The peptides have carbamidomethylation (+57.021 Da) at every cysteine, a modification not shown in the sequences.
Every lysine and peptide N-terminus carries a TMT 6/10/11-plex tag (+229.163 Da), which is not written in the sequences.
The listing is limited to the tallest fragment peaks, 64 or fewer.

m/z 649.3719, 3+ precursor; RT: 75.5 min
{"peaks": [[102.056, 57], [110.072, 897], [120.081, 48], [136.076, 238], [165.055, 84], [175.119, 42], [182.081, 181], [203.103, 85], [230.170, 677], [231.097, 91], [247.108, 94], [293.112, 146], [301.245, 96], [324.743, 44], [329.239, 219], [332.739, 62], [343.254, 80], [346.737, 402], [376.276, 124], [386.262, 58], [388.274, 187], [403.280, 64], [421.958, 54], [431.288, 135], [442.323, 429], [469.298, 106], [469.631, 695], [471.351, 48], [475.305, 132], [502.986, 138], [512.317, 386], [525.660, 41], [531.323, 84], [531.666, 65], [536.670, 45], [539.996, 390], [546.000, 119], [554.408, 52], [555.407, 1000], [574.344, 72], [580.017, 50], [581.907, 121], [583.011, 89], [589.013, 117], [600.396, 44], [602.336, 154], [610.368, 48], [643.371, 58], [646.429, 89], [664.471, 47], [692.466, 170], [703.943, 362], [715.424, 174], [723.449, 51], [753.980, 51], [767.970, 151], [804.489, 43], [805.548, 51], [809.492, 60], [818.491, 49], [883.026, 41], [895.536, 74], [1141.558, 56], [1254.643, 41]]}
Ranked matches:
1. VILHLKEDQTEY 0.99
Molecular formula: C83[13C]8H146N18[15N]2O26 | Calculated monoisotopic mass: 1945.0926 Da | Precursor error: +0.6 ppm | Intensity explained: 62% | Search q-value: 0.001 | Precursor neutral mass: 1945.094 Da
Peak annotations: {"102.06": "imm E", "110.07": "imm H", "136.08": "imm Y", "182.08": "y1", "203.10": "int(TE-CO)", "230.17": "intact tag", "231.10": "int(TE)", "293.11": "y2-H2O", "301.25": "a1", "329.24": "b1", "346.74": "b4²⁺", "403.28": "b5²⁺", "442.32": "b2", "471.35": "int(LK)", "555.41": "b3", "581.91": "b6²⁺", "600.40": "int(LKE)", "602.34": "int(KED)", "643.37": "prec-H2O³⁺", "646.43": "b7²⁺", "664.47": "a4", "692.47": "b4", "703.94": "b8²⁺", "715.42": "int(LKED)", "767.97": "b9²⁺", "805.55": "b5", "809.49": "b10-H2O²⁺", "818.49": "b10²⁺", "1141.56": "y7", "1254.64": "y8"}

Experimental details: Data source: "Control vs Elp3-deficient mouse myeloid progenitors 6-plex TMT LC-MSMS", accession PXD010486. Sample source (organism): Mus musculus. Recorded for this sample: material: bone marrow myeloid progenitor cells (Lineage- Sca1- Kit+); genotypes mixed: control (Elp3 floxed) and Elp3-deficient (Elp3 floxed vav-iCre), 3 each. Digestion enzyme: trypsin. MS instrument: Q Exactive.